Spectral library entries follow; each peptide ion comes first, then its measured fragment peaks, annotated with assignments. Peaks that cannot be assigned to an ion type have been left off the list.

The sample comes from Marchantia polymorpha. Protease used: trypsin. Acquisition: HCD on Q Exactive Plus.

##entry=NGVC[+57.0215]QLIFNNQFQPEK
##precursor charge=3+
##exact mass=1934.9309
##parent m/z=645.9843
| M/Z | RA | assignment |
| :-: | :-: | :-: |
| 101.071 | 131 | imm Q |
| 102.055 | 36 | imm E |
| 120.081 | 891 | imm F |
| 129.102 | 126 | y(1)-H2O |
| 130.086 | 128 | y(1)-NH3 |
| 133.043 | 64 | imm C(cam) |
| 144.076 | 52 | a(2) |
| 147.112 | 241 | y(1) |
| 172.071 | 190 | b(2) |
| 199.107 | 78 | int PE-CO |
| 209.091 | 34 | int PE-H2O |
| 227.102 | 133 | int PE |
| 229.092 | 40 | int NN |
| 243.108 | 74 | int NQ |
| 243.145 | 36 | a(3) |
| 254.113 | 58 | b(3)-NH3 |
| 258.144 | 42 | y(2)-H2O |
| 262.118 | 118 | int FN |
| 271.139 | 221 | b(3) |
| 276.155 | 69 | y(2) |
| 289.096 | 215 | int C[+57.0215]Q |
| 355.196 | 63 | y(3)-H2O |
| 357.149 | 55 | int NNQ |
| 373.207 | 999 | y(3) |
| 376.161 | 56 | int FNN |
| 402.180 | 172 | int C[+57.0215]QL |
| 403.177 | 36 | a(4) |
| 414.142 | 43 | b(4)-NH3 |
| 431.170 | 59 | b(4) |
| 483.254 | 102 | y(4)-H2O |
| 484.239 | 150 | y(4)-NH3 |
| 501.267 | 86 | y(4) |
| 504.217 | 67 | int FNNQ |
| 515.260 | 54 | int C[+57.0215]QLI |
| 542.199 | 64 | b(5)-NH3 |
| 559.229 | 200 | b(5) |
| 648.335 | 273 | y(5) |
| 655.284 | 173 | b(6)-NH3 |
| 672.312 | 330 | b(6) |
| 768.369 | 121 | b(7)-NH3 |
| 776.387 | 74 | y(6) |
| 785.401 | 117 | b(7) |
| 873.401 | 39 | y(7)-NH3 |
| 890.432 | 149 | y(7) |
| 987.444 | 67 | y(8)-NH3 |
| 1004.480 | 169 | y(8) |
| 1134.518 | 131 | y(9)-NH3 |
| 1151.542 | 236 | y(9) |
Posterior probability: 99%

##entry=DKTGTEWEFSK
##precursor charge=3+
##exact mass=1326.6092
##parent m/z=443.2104
| M/Z | RA | assignment |
| :-: | :-: | :-: |
| 102.055 | 535 | imm E |
| 120.081 | 187 | imm F |
| 129.102 | 608 | y(1)-H2O |
| 130.086 | 195 | y(1)-NH3 |
| 147.112 | 291 | y(1) |
| 159.077 | 83 | int TG |
| 159.091 | 999 | imm W |
| 216.134 | 122 | a(2) |
| 226.118 | 214 | b(2)-H2O |
| 227.101 | 46 | b(2)-NH3 |
| 234.144 | 484 | y(2) |
| 242.113 | 59 | int TGT-H2O |
| 244.129 | 111 | b(2) |
| 260.125 | 38 | int TGT |
| 288.133 | 53 | int EW-CO |
| 298.118 | 58 | int EW-H2O |
| 307.642 | 62 | b(6)-H2O²⁺ |
| 316.128 | 129 | int EW |
| 327.166 | 44 | b(3)-H2O |
| 340.157 | 268 | y(5)-NH3²⁺ |
| 345.177 | 63 | b(3) |
| 363.201 | 51 | y(3)-H2O |
| 381.212 | 568 | y(3) |
| 389.165 | 54 | int TGTE |
| 402.199 | 57 | b(4) |
| 463.194 | 40 | int WEF |
| 485.234 | 219 | b(5)-H2O |
| 492.245 | 300 | y(4)-H2O |
| 503.248 | 115 | b(5) |
| 510.254 | 490 | y(4) |
| 614.277 | 133 | b(6)-H2O |
| 632.286 | 134 | b(6) |
| 696.333 | 409 | y(5) |
| 807.362 | 51 | y(6)-H2O |
| 825.373 | 68 | y(6) |
Posterior probability: 99%